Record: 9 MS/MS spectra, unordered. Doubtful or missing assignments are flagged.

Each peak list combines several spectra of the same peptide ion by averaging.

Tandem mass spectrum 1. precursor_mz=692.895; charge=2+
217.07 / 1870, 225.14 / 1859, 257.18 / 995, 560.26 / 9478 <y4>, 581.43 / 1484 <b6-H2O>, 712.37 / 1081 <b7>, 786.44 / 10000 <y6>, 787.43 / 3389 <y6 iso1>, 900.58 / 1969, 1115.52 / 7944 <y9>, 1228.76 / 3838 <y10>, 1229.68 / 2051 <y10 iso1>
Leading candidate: GVLDTLLIFHEK [90%]
Calculated mass: 1383.7762 Da

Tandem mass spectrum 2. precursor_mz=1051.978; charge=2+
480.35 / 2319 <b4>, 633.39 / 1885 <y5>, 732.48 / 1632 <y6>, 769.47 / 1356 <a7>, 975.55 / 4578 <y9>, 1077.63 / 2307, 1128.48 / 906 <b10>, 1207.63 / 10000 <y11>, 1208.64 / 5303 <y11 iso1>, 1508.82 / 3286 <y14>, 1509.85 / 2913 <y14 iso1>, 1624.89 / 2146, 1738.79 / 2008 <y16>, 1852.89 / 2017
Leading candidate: HNLDDMAVMTGGEVISEER [90%]
Calculated mass: 2101.9409 Da

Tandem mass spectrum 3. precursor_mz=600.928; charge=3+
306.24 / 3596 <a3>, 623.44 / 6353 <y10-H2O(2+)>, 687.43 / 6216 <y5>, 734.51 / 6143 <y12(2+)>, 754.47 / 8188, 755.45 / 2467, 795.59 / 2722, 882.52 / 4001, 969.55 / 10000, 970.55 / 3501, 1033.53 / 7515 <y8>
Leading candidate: FDAGFTESQMLDHM[Oxidation]R [40%]; alternatively FDAGFTESQM[Oxidation]LDHMR [20%]; alternatively another sequence or form [40%]

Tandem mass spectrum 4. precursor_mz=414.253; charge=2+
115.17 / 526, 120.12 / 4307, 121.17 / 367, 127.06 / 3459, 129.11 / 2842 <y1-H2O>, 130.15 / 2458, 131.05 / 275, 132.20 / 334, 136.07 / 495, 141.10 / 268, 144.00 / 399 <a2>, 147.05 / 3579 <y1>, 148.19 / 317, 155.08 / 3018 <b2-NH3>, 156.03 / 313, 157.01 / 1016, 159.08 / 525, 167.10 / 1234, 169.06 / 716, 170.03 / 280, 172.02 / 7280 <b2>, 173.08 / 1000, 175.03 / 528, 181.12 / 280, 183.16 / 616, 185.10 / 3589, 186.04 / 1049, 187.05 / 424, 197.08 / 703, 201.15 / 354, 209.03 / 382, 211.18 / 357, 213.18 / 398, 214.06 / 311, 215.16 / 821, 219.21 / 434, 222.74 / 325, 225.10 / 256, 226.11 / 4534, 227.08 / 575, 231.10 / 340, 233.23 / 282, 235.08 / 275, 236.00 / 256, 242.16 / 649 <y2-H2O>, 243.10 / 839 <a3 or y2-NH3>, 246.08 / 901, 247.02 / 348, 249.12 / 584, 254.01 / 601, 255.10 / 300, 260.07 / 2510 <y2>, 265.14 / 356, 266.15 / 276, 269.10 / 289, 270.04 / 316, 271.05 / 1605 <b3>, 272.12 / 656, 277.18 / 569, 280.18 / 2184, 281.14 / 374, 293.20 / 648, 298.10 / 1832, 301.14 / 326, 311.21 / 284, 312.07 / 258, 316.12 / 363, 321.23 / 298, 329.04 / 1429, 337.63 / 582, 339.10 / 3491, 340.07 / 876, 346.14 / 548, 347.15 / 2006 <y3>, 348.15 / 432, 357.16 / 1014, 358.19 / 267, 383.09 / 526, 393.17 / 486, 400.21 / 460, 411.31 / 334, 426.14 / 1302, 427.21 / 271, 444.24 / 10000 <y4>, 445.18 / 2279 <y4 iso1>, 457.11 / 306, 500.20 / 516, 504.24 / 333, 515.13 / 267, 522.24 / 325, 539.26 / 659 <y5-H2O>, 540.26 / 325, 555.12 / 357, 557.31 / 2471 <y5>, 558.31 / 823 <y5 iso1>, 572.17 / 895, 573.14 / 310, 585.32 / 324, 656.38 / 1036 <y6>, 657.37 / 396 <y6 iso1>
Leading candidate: GNVIPSIK [99%]
Calculated mass: 826.4913 Da

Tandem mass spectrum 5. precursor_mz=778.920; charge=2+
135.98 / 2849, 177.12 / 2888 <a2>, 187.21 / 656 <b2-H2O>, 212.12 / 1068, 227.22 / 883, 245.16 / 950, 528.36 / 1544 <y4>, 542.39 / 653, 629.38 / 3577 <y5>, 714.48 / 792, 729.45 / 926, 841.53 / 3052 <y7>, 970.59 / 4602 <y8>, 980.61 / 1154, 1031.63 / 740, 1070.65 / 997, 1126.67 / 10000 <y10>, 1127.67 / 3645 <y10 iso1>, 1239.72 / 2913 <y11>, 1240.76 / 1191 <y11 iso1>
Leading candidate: GFLLGVELVTDHEK [90%]
Calculated mass: 1555.8246 Da

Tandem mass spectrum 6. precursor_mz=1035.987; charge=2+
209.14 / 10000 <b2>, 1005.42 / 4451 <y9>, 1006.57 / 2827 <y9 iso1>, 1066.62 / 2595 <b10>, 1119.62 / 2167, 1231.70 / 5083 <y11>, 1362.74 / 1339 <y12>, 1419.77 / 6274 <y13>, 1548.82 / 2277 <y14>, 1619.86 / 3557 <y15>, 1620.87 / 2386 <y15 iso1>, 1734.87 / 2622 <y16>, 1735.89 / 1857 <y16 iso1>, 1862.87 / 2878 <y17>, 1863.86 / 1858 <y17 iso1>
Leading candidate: HAQDAEGMLINGNFETAPR [90%]
Calculated mass: 2069.9589 Da

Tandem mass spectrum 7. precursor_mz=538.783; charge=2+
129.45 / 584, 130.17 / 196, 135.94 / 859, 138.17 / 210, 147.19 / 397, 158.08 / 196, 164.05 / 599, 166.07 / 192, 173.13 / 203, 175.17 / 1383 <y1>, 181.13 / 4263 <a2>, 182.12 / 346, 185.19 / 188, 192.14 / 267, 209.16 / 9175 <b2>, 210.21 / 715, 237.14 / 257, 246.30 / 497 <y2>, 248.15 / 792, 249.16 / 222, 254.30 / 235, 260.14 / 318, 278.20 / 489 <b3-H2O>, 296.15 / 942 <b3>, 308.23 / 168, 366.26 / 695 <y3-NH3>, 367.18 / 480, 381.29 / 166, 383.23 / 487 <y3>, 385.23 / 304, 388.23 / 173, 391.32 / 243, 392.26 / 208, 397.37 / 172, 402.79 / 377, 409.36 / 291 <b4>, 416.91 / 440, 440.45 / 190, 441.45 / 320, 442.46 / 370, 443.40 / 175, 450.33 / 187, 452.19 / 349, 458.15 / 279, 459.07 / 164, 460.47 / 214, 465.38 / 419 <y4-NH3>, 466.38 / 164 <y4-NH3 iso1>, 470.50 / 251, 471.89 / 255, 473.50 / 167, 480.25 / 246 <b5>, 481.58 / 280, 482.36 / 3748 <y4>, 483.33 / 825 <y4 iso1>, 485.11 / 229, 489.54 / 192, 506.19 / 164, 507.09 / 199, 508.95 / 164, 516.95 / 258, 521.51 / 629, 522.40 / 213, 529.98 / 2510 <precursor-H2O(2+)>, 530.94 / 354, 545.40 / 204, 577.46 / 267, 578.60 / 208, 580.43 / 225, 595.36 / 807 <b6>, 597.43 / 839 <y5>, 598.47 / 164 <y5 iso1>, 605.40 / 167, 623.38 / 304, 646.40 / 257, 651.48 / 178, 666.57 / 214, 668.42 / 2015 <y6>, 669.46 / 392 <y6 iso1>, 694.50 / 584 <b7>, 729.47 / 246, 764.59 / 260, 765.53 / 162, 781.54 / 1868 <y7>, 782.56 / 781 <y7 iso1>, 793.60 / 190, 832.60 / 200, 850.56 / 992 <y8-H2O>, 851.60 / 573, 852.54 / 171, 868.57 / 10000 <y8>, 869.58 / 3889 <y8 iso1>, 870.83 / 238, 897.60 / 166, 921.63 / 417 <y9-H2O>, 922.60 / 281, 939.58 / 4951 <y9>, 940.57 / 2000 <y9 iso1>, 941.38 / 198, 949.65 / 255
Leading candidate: HASLADVHAR [99%]
Calculated mass: 1075.5523 Da

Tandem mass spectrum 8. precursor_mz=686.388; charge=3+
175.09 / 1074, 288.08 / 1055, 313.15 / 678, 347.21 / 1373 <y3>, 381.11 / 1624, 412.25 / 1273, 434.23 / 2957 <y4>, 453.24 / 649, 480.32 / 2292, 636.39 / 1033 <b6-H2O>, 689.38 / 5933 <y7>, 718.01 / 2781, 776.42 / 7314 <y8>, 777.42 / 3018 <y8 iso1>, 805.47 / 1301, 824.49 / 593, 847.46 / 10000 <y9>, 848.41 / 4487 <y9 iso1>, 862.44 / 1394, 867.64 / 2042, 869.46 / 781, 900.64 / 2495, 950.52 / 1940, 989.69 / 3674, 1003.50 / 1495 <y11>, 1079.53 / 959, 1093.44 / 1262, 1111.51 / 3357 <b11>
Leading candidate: IGIIQETLGEGVASGVVSSIK [90%]
Calculated mass: 2056.1416 Da
Taxon: Zea mays

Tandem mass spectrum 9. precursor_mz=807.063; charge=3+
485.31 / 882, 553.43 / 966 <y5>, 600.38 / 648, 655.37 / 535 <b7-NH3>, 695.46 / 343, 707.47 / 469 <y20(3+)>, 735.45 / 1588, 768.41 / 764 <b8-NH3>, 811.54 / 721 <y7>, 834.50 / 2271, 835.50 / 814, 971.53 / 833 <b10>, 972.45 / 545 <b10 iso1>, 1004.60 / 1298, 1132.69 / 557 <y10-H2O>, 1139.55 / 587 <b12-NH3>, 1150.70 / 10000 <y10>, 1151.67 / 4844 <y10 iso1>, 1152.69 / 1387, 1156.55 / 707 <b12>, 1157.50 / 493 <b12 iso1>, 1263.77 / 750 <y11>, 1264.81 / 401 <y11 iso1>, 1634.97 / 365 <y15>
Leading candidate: GQDADANIDANAIPLEEEHVVAK [90%]
Calculated mass: 2418.1663 Da

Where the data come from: Sample from Zea mays. The spectra were recorded with HCD fragmentation. The fragment scans are low resolution (about ±0.5 m/z).